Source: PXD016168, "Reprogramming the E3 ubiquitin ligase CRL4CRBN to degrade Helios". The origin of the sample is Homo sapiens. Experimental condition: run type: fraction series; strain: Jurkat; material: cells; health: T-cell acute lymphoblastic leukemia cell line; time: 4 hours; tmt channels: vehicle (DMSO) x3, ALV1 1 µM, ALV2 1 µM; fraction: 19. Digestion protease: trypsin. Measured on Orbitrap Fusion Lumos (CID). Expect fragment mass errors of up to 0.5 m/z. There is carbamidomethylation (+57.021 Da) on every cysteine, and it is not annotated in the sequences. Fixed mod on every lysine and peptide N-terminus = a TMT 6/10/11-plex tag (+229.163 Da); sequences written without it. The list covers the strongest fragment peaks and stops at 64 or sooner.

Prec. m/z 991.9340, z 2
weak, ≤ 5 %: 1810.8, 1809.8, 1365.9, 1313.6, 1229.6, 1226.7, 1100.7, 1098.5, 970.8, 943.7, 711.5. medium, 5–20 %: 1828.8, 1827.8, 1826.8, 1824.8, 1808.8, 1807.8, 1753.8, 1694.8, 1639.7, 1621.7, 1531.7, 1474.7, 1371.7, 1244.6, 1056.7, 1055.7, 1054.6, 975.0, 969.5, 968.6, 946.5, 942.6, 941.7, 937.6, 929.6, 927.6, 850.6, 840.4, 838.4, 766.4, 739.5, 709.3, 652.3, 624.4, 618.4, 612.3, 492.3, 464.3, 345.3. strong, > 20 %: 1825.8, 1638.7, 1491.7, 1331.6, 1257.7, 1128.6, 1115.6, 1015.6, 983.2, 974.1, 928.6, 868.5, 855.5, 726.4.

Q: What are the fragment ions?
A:
- 612.3: y4
- 726.4: y5 +N
- 855.5: y6 +E
- 968.6: y7 +L
- 1115.6: y8 +F
- 1244.6: y9 +E
- 1331.6: y10 +S
- 1491.7: y11 +C
- 1638.7: y12 +F
- 345.3: b1 +D
- 492.3: b2 +F
- 652.3: b3 +C
- 739.5: b4 +S
- 868.5: b5 +E
- 1015.6: b6 +F
- 1128.6: b7 +L
- 1257.7: b8 +E
- 1371.7: b9 +N
- 1531.7: b10 +C
- 1694.8: b11 +Y
- 1808.8: b12 +N
- 709.3: y5-17
- 838.4: y6-17
- 1098.5: y8-17
- 1226.7: y9-18
- 1313.6: y10-18
- 1474.7: y11-17
- 1621.7: y12-17
- 850.6: b5-18
- 464.3: a2
- 624.4: a3
- 711.5: a4
- 840.4: a5
- 1100.7: a7
- 1229.6: a8
- 983.2: precursor-18^2+
- 969.5: y7 13C
- 1639.7: y12 13C
- 1809.8: b12 13C

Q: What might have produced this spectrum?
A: DFCSEFLENCYNR
Assignment confidence: 99%

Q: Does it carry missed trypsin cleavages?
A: The peptide contains none.

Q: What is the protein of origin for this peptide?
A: Protein timeless homolog (TIMELESS, Q9UNS1), residues 344 to 356.

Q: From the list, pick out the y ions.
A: y4, y5, y6, y7, y8, y9, y10, y11 and y12.